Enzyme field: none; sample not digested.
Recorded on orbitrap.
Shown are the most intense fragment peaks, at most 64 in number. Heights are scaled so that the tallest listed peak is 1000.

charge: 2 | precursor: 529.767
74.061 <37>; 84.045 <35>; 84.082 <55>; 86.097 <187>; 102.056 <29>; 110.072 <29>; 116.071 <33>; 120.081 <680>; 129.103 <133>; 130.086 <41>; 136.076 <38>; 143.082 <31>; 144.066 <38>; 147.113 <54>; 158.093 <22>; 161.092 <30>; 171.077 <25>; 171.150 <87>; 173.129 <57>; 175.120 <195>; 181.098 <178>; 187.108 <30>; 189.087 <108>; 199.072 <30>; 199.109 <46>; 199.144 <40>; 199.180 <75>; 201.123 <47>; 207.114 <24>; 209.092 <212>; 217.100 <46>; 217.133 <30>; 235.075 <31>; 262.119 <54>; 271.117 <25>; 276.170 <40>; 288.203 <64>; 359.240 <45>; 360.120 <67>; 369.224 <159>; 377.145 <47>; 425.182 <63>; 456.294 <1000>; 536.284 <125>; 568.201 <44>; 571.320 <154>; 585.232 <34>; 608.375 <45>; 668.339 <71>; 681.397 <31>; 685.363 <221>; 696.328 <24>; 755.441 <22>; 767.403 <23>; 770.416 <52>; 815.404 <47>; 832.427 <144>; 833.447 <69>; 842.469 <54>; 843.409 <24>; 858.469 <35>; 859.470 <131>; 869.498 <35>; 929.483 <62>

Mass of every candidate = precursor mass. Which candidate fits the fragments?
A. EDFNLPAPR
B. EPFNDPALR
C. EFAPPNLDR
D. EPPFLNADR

Choose B, EPFNDPALR. Number of matched b and y ions: 2 for A, 8 for B, 2 for C and 3 for D.

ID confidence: 0.99
Ion assignments:
456.294: y4
120.081: immonium F
685.363: y6
209.092: b2-H2O
175.120: y1
86.097: immonium L/I
571.320: y5
832.427: y7
668.339: y6-NH3
288.203: y2
929.483: y8
262.119: int(FN)
815.404: y7-NH3
377.145: int(FND)
199.109: a2
359.240: y3
84.045: immonium E-H2O
585.232: b5-H2O
102.056: a1
158.093: y1-NH3